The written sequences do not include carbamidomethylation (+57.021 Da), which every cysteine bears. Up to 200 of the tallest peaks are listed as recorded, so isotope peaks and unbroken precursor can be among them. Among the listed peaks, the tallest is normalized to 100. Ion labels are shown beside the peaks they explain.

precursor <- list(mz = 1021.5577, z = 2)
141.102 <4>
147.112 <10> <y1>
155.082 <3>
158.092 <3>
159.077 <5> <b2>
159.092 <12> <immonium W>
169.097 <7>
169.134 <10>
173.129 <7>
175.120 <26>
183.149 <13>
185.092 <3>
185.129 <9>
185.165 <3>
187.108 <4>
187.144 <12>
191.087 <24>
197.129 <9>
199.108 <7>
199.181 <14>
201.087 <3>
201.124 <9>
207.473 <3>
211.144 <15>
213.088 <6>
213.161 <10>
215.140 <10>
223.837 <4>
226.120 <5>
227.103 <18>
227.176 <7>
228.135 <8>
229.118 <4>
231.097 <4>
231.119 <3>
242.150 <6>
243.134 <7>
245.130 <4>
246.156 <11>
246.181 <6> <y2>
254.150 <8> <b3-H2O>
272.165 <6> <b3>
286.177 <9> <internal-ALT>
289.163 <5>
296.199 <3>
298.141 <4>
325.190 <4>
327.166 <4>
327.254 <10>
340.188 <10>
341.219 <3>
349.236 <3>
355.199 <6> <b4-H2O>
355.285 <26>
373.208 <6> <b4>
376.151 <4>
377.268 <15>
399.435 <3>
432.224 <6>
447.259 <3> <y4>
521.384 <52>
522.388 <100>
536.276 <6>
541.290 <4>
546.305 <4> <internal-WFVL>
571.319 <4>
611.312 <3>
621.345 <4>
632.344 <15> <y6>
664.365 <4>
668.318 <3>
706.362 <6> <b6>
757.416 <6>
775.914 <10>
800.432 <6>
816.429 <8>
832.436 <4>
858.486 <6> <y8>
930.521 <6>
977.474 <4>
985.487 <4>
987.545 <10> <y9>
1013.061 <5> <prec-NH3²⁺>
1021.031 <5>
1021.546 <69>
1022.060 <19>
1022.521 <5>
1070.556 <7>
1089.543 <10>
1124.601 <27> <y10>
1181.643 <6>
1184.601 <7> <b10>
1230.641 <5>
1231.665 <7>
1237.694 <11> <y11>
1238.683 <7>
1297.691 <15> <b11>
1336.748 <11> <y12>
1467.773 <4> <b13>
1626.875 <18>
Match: SALTWFVLHELLGQSNVK
Chance of being right: 99%
Other contenders: n/a
Calculated mass: 2041.0997 Da; Mass error: +0.6 ppm; Matched intensity: 20%; Protein: Sulfurtransferase (SRIMR7_16605, A0ABY3Z0J4); Position in protein: 241-258; Neutral mass: 2041.101 Da; Order taken from the database: S1-A2, W5-F6, S15-N16

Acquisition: Species of origin: Streptomyces rimosus subsp. rimosus. Sample details: material: cells. The proteins had been digested by trypsin. The mass spectrometer was Q Exactive HF. Fragment peaks have been charge-reduced to 1+ wherever their charge could be determined.